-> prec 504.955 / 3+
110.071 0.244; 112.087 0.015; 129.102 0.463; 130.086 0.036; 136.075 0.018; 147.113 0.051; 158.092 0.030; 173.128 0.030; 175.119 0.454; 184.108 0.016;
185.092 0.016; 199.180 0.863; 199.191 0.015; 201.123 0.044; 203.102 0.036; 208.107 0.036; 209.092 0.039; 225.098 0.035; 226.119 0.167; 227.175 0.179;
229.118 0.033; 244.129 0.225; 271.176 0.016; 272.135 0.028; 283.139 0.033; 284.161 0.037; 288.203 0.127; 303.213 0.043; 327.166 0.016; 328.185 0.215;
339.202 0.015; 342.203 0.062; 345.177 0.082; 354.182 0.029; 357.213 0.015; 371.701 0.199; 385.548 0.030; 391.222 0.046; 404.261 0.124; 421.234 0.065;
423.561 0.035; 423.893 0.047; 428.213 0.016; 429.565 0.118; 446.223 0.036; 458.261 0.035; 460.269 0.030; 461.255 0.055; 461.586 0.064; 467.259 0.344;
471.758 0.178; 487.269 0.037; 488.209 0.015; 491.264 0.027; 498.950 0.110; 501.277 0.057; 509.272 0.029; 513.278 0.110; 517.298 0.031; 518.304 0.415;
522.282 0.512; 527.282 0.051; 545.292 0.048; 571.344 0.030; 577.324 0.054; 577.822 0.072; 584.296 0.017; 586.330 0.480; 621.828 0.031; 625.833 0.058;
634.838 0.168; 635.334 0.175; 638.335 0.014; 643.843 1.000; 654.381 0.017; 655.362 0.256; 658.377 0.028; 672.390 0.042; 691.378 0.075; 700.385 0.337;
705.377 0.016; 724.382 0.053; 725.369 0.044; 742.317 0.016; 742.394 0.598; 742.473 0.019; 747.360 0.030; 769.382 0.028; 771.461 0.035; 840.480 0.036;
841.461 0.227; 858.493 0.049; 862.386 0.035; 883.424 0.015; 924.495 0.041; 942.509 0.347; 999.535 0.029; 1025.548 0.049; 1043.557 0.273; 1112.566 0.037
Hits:
1) LLDKTTVSHNTKR (prob. 99%)
Elemental formula: C64H113N21O21
Explained intensity: 83%
Bonds covered: 12 of 12
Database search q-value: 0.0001
Protein match: NADH-cytochrome b5 reductase 1 (CYB5R1, Q9UHQ9)
Location: 51-63
Organism: Homo sapiens
Observed mass: 1511.843 Da
Annotation:
  110.071 imm H
  112.087 imm R-NH3
  158.092 y1-NH3
  173.128 internal TV-CO
  175.119 y1
  185.092 internal TT-H2O
  199.180 a2
  201.123 internal TV
  203.102 internal TT
  225.098 internal SH
  227.175 b2
  229.118 internal LD
  244.129 internal DK
  303.213 y2
  327.166 internal DKT-H2O
  328.185 y5^2
  342.203 b3
  345.177 internal DKT
  357.213 internal LDK
  371.701 y6^2
  391.222 y10^3
  404.261 y3
  421.234 y7^2
  429.565 y11^3
  446.223 internal DKTT
  458.261 internal LDKT
  467.259 y12^3
  471.758 y8^2
  498.950 precursor-H2O^3
  501.277 y4-NH3
  513.278 y9-H2O^2
  518.304 y4
  522.282 y9^2
  571.344 b5
  577.324 y10-H2O^2
  577.822 y10-NH3^2
  586.330 y10^2
  634.838 y11-H2O^2
  635.334 y11-NH3^2
  638.335 y5-NH3
  643.843 y11^2
  654.381 b6-H2O
  655.362 y5
  672.390 b6
  691.378 y12-H2O^2
  700.385 y12^2
  724.382 y6-H2O
  725.369 y6-NH3
  742.394 y6
  771.461 b7
  840.480 b8-H2O
  841.461 y7
  858.493 b8
  924.495 y8-H2O
  942.509 y8
  1025.548 y9-H2O
  1043.557 y9

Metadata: organism=Homo sapiens. The peptides result from digestion with trypsin. Mass spectrometer Q Exactive, fragmentation HCD.